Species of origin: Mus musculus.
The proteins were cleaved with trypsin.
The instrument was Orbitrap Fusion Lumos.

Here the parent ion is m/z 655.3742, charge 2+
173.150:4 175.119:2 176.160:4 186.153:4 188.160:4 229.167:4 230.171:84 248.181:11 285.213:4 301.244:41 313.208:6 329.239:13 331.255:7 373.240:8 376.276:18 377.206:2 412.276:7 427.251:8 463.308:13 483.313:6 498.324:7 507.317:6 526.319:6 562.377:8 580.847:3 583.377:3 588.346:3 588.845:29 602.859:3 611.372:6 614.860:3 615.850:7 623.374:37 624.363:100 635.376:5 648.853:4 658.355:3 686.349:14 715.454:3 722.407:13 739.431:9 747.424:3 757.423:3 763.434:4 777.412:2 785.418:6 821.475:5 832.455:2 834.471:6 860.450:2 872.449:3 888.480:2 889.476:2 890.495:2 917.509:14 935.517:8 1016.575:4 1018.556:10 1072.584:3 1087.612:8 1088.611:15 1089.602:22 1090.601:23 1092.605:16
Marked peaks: 376.276 [y1] | 507.317 [y2] | 635.376 [y3] | 763.434 [y4] | 834.471 [y5] | 329.239 [b1] | 917.509 [y6-CH4SO] | 412.276 [b2-CH4SO] | 483.313 [b3-CH4SO] | 611.372 [b4-CH4SO] | 739.431 [b5-CH4SO] | 785.418 [b5-H2O] | 301.244 [a1] | 623.374 [precursor-CH4SO²⁺] | 230.171 [cleaved tag]
Suggested sequence: (tmt)-VM(ox)AQQMK(tmt) (prob. 99%)
Modifications: a TMT 6/10/11-plex tag on the N-terminus, oxidation on M2 and a TMT 6/10/11-plex tag on K7 | Elemental formula: C50[13C]8H102N12[15N]2O15S2 | Calculated monoisotopic mass: 1308.7300 Da | Precursor mass error: +3.0 ppm | Cleavages seen: 6 of 6 | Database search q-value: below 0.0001 | Source protein: Inactive phospholipase C-like protein 1 (Plcl1, Q3USB7) | Order not fixed by the main ion series: none
Probably mixed in: (tmt)-M(ox)NVC(cam)VSK(tmt), 2+, precursor 656.36. Ions: 463.308 [y2] | 562.377 [y3] | 722.407 [y4] | 821.475 [y5] | 935.517 [y6]